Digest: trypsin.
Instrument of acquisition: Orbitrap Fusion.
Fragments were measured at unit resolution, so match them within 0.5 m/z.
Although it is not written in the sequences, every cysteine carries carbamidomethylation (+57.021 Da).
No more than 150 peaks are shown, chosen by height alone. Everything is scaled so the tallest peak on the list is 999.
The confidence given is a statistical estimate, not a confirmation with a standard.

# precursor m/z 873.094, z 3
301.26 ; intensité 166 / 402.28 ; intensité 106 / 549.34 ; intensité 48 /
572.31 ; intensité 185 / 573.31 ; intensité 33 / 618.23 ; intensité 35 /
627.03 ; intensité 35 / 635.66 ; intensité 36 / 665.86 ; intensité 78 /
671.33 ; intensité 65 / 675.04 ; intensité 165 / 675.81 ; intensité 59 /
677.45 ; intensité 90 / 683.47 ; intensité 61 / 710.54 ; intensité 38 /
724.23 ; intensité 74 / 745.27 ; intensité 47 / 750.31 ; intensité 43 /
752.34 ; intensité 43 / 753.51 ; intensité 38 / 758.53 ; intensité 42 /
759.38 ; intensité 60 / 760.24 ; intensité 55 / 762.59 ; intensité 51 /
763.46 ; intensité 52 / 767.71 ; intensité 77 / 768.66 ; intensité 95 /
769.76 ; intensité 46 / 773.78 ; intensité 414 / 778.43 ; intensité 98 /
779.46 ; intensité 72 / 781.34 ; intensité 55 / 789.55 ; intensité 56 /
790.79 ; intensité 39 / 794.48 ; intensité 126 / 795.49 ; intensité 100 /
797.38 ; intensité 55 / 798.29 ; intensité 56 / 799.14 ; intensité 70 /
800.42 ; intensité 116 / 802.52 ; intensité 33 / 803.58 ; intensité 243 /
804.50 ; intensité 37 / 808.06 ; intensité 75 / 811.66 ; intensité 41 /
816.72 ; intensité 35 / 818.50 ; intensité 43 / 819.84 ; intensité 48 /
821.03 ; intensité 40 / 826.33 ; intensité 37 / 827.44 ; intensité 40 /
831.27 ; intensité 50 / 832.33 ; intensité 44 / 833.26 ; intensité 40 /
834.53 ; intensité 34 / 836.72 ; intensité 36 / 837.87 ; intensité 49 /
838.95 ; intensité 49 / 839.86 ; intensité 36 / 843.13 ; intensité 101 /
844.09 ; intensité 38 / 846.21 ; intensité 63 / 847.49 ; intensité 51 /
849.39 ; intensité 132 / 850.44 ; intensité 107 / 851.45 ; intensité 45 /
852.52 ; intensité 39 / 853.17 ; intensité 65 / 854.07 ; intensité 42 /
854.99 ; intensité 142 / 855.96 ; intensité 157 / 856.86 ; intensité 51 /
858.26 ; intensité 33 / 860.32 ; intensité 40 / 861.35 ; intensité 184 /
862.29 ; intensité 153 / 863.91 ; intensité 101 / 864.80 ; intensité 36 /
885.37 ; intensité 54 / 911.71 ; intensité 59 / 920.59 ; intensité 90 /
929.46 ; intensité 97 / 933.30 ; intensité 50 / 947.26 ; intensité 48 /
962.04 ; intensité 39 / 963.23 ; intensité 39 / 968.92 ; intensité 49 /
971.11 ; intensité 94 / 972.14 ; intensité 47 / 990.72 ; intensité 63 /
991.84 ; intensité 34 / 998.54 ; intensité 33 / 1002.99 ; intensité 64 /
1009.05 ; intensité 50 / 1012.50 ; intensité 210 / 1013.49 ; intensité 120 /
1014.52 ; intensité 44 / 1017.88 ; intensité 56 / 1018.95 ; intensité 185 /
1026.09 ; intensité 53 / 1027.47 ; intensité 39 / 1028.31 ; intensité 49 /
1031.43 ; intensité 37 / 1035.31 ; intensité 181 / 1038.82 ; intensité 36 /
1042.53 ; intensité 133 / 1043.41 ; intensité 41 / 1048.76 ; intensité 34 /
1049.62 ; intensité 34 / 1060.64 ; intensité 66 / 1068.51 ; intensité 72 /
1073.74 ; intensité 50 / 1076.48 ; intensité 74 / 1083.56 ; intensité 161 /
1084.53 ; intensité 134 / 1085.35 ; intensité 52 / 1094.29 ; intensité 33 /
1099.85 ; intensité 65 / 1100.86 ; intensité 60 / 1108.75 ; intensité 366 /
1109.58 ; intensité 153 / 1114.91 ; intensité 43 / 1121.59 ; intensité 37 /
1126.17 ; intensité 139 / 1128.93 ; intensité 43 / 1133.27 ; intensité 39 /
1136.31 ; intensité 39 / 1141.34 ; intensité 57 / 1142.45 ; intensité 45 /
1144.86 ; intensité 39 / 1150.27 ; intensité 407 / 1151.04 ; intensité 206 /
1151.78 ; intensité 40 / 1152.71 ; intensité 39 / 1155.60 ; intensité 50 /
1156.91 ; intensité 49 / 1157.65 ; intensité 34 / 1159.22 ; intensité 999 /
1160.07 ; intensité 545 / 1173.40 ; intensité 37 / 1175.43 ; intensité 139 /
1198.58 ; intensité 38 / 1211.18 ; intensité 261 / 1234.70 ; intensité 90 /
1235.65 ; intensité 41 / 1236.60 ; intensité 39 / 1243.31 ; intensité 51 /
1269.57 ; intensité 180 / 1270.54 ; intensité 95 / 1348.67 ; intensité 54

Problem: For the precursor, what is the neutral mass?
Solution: Taking the proton mass 1.00728 off the m/z and then multiplying by 3 gives 2616.260 Da.

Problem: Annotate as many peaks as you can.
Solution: {"301.26": "y3 +PGK", "402.28": "y4 +T", "549.34": "y5 +F", "677.45": "y6 +Q", "778.43": "y7 +T", "1012.50": "y9 +YA", "1083.56": "y10 +A", "1269.57": "y11 +W", "752.34": "b7", "1348.67": "b13", "675.04": "b13²⁺", "803.58": "b15²⁺ +WA", "920.59": "b17²⁺ +YA", "971.11": "b18²⁺ +T", "1035.31": "b19²⁺ +Q", "1108.75": "b20²⁺ +F", "1159.22": "b21²⁺ +T", "794.48": "b15-H2O²⁺", "1150.27": "b21-H2O²⁺", "849.39": "y8 or b8", "1013.49": "y9 13C", "1084.53": "y10 13C", "1270.54": "y11 13C"}

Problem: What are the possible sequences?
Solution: LSDHLADPTVNNAWAYATQFTPGK
Confidence in the match: 0.99
Also possible: none